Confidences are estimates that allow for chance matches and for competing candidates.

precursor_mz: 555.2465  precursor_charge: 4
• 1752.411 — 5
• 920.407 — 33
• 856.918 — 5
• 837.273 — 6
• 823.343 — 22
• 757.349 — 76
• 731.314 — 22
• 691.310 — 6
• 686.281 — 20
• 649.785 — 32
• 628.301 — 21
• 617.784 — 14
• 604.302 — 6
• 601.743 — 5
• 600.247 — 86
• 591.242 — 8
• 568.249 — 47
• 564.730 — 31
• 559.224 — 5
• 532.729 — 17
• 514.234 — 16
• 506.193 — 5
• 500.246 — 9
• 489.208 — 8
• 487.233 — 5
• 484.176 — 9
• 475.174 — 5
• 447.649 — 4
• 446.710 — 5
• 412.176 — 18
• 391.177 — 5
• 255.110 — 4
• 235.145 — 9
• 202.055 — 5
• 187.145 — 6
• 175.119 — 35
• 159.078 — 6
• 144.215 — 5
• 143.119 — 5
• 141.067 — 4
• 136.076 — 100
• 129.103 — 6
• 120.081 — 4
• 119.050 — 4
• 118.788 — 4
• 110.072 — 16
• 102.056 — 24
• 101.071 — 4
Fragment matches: 175.119 y1 | 514.234 y4 | 686.281 y6 | 823.343 y7 | 412.176 y7++ | 564.730 y10++ | 600.247 y11++ | 649.785 y12++ | 731.314 y13++ | 500.246 b4 | 628.301 b5 | 757.349 b6 | 920.407 b7 | 532.729 y10-CH4SO++ | 568.249 y11-CH4SO++ | 591.242 y11-H2O++ | 617.784 y12-CH4SO++ | 255.110 b2-NH3 | 141.067 internal AS-H2O | 159.078 internal AS | 101.071 immonium Q | 102.056 immonium E | 110.072 immonium H | 136.076 immonium Y
Suggested sequence: DRVEQEYVASAM(ox)HGDSHDR
Reliability: 99%
Mods: oxidation on M12; Elemental formula: C89H136N30O35S; Neutral mass: 2216.957 Da; Stretches of unproven order: D1-E4, S10-M12, G14-D15, S16-D18

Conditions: This sample is of Homo sapiens origin. Conditions of this sample: method: Q Exactive, LC-MS/MS. Proteins were subjected to digestion with trypsin. MS2 fragmentation method: HCD.